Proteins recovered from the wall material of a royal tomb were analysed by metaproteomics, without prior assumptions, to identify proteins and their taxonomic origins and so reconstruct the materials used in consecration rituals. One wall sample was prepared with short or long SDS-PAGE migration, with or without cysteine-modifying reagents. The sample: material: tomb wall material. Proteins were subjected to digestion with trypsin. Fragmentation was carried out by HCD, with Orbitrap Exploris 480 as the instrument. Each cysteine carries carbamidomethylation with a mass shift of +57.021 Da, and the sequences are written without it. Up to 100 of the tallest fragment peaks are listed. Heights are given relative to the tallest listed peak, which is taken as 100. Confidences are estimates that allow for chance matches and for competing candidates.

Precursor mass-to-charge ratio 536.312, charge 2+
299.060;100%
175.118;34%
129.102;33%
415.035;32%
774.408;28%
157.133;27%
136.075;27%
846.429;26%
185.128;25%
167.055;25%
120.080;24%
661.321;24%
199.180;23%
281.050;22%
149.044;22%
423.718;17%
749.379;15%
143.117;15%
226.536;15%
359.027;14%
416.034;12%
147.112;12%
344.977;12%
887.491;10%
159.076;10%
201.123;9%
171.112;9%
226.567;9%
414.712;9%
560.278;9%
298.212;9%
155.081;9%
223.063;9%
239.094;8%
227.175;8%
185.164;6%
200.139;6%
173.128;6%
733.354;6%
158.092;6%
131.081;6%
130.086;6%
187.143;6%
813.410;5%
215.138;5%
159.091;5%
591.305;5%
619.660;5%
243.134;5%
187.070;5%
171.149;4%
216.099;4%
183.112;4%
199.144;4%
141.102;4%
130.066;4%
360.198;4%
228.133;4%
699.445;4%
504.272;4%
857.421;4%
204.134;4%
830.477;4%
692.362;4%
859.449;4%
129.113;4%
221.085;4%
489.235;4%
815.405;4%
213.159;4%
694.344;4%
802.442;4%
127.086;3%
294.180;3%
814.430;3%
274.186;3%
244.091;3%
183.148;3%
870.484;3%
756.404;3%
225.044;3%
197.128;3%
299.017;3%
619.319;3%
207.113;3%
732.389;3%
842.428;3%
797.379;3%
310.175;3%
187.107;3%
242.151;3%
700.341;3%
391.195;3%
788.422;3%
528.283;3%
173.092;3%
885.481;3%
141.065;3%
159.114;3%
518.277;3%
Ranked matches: {"AIILTAEGQR": 0.99}
Formula: C46H82N14O15 | Monoisotopic mass: 1070.6084 Da | Measured neutral mass: 1070.609 Da
Matched peaks:
175.118: y1
360.198: y3
489.235: y4
560.278: y5
661.321: y6
774.408: y7
887.491: y8
185.128: b2
298.212: b3
158.092: y1-NH3
756.404: y7-H2O
157.133: a2
129.113: imm R